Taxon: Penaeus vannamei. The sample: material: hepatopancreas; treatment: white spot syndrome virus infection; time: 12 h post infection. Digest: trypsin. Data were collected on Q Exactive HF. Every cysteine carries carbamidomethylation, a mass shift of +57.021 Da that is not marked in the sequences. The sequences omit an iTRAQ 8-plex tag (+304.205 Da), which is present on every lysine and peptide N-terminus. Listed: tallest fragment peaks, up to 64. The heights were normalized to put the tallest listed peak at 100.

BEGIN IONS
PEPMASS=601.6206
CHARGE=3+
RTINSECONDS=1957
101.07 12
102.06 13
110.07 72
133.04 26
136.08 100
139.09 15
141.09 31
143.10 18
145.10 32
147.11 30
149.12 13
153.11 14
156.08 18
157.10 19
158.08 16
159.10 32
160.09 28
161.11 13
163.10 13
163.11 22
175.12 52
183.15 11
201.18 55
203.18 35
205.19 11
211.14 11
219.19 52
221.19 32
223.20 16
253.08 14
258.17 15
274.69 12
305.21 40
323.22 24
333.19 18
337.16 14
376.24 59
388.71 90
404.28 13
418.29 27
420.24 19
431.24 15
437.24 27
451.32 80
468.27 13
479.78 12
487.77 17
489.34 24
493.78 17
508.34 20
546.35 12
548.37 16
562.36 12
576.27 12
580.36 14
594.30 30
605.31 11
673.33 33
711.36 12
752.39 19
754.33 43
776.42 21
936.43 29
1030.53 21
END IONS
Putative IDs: {"ALGCDDLCYQQR": "99%"}
Modified residues: only the fixed ones
Elemental formula: C67[13C]7H119N22[15N]O25S2
Theoretical neutral mass: 1801.8394 Da
Matched intensity: 24%
Backbone bonds with an ion: 8 of 11
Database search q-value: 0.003
Protein's organism: Penaeus vannamei
Observed mass: 1801.840 Da
Residues whose order the peaks leave open: C4-D6
Labelled peaks: 175.12 [y1], 431.24 [y3], 594.30 [y4], 754.33 [y5], 376.24 [b1], 489.34 [b2], 546.35 [b3], 936.43 [b6], 101.07 [Imm-Q], 133.04 [Imm-C(cam)], 136.08 [Imm-Y]